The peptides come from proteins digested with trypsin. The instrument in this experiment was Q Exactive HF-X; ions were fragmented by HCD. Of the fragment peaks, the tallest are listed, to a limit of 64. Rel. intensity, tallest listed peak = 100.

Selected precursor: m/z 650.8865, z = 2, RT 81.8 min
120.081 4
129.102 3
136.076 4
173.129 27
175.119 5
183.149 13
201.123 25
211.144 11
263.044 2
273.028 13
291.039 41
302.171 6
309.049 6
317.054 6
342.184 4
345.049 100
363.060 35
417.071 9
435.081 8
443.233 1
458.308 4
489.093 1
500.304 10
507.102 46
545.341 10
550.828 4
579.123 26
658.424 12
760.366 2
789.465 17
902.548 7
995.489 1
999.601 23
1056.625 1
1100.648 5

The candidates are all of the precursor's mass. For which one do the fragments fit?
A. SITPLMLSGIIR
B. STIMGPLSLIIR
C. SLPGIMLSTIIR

Pick A, SITPLMLSGIIR. Number of matched b and y ions: 12 for A, 4 for B and 4 for C.

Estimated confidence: almost certain
Peaks accounted for: y_1 +R (175.12), y_4 +GII (458.31), y_5 +S (545.34), y_6 +L (658.42), y_7 +M (789.47), y_8 +L (902.55), y_9 +P (999.60), y_9 2+ (500.30), y_10 +T (1100.65), y_10 2+ (550.83), b_2 +SI (201.12), b_3 +T (302.17), a_2 (173.13), internal PLM (342.18), internal TPLM (443.23)